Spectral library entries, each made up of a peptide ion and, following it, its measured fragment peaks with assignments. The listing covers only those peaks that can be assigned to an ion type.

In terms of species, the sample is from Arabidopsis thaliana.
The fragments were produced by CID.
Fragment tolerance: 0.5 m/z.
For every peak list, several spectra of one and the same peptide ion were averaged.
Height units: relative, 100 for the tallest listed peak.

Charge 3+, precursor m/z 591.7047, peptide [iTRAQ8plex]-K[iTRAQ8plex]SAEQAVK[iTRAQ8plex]
369.2 30 "b1^2"
412.8 12 "b2^2"
448.3 27 "b3^2"
451.4 47 "y1"
452.3 11 "y1 isotope"
513.0 63 "b4^2"
550.5 34 "y2"
577.0 87 "b5^2"
612.5 100 "b6^2"
621.5 17 "y3"
662.1 61 "b7^2"
737.6 9 "b1"
877.5 17 "b3-H2O"
878.5 24 "y5"
1018.7 9 "y7-H2O"
1036.7 15 "y7"
Estimated confidence: confident, 99%

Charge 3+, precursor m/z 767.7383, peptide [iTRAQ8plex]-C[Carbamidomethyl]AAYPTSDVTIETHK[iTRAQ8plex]
451.3 100 "y1"
452.3 22 "y1 isotope"
465.3 31 "b1"
536.3 27 "b2"
588.5 53 "y2"
607.5 86 "b3"
608.5 23 "b3 isotope"
635.3 27 "b9^2"
677.1 51 "b10-H2O^2"
685.9 25 "b10^2"
689.4 56 "y3"
690.5 23 "y3 isotope"
733.5 54 "b11-H2O^2"
742.6 37 "b11^2"
770.5 34 "b4"
800.6 28 "y4-H2O"
818.5 47 "y4"
883.8 32 "y13^2"
917.3 32 "b14-H2O^2"
926.0 33 "b14^2"
931.4 29 "y5"
1032.8 50 "y6"
1033.8 27 "y6 isotope"
1170.6 26 "b8"
1269.6 25 "b9"
Estimated confidence: confident, 99%

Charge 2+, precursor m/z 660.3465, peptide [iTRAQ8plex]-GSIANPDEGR
343.2 11 "y3-H2O"
719.5 5 "a5"
747.4 47 "b5"
748.5 15 "b5 isotope"
758.3 30 "y7"
871.4 17 "y8"
958.6 30 "y9"
959.6 100 "b7"
960.7 35 "b7 isotope"
1088.6 21 "b8"
1089.7 13 "b8 isotope"
Estimated confidence: confident, 99%

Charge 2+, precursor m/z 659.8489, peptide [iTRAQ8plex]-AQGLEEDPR
272.2 40 "y2"
376.3 1 "b1"
650.8 2 "precursor-H2O^2"
803.6 2 "b5"
1047.6 100 "b7"
1048.6 32 "b7 isotope"
Estimated confidence: confident, 98%

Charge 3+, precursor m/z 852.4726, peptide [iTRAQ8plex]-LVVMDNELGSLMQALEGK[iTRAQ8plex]
451.3 18 "y1"
616.3 8 "b3"
619.3 5 "y3-H2O"
637.3 20 "y3"
729.3 15 "b11-H2O^2 or b4-H2O"
747.5 3 "b4"
750.3 19 "y4"
751.4 5 "y4 isotope"
834.4 8 "a5"
868.4 5 "b13^2"
903.7 100 "b14^2"
959.9 15 "b15^2"
1080.6 5 "y7"
1105.6 5 "b7"
1218.7 10 "b8"
1219.7 4 "b8 isotope"
1344.7 4 "b10-H2O"
1362.8 2 "b10"
1457.7 2 "b11-H2O"
1475.8 4 "b11"
Estimated confidence: confident, 99%